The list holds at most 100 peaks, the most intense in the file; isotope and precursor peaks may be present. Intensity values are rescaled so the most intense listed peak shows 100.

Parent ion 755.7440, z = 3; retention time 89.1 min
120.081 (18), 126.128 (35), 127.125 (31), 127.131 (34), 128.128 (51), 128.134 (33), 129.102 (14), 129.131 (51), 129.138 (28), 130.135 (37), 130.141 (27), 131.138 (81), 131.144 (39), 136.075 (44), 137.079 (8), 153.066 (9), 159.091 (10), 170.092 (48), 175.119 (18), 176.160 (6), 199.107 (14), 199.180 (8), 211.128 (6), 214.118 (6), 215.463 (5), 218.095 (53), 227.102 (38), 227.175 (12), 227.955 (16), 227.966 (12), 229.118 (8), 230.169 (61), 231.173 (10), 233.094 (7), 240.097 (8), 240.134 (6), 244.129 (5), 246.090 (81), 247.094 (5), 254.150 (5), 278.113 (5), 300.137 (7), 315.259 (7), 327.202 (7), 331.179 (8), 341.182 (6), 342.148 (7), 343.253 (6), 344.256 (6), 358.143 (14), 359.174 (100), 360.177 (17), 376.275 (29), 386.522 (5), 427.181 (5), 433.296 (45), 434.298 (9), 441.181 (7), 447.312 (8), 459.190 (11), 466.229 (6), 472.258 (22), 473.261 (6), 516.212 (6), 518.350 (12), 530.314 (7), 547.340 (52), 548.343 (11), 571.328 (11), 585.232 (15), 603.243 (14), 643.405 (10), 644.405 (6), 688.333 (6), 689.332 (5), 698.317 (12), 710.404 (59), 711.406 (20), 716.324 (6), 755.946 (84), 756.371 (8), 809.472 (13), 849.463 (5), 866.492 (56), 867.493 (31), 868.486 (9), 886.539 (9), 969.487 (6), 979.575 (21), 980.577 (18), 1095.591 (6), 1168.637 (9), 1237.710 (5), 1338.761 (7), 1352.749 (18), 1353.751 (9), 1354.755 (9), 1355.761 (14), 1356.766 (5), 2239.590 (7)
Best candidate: NMIIVPEMTGSIIGVYNGK[TMT6plex]
Estimated probability: 99%
Modified residues: a TMT 6/10/11-plex tag on K19; Precursor mass error: -0.4 ppm; Cleavages seen: 11 of 18; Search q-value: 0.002; Protein: 40S ribosomal protein S15 (RpS15, Q7JZW2); Precursor neutral mass: 2264.210 Da
Peak identities:
126.128	reporter ion
127.125	reporter ion
127.131	reporter ion
128.128	reporter ion
128.134	reporter ion
129.131	reporter ion
129.138	reporter ion
130.135	reporter ion
130.141	reporter ion
131.138	reporter ion
131.144	reporter ion
136.075	immonium Y
137.079	immonium Y 13C
199.107	PE-28 internal
199.180	II-28 internal
218.095	a2
227.102	PE internal
227.175	II internal
230.169	tag ion
231.173	tag ion 13C
233.094	MT internal
246.090	b2
247.094	b2 13C
278.113	YN internal
331.179	a3
342.148	b3-17
358.143	PEM internal
359.174	b3
360.177	b3 13C
376.275	y1
433.296	y2
434.298	y2 13C
459.190	PEMT internal
472.258	b4
473.261	b4 13C
516.212	PEMTG internal
530.314	y3-17
547.340	y3
548.343	y3 13C
571.328	b5
603.243	PEMTGS internal
710.404	y4
711.406	y4 13C
809.472	y5
849.463	y6-17
866.492	y6
867.493	y6 13C
979.575	y7
980.577	y7 13C

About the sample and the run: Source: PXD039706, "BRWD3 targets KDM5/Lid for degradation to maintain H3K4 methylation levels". Sample: Drosophila melanogaster. Cleaved with trypsin. The spectra come from Orbitrap Fusion, and fragmentation was by HCD.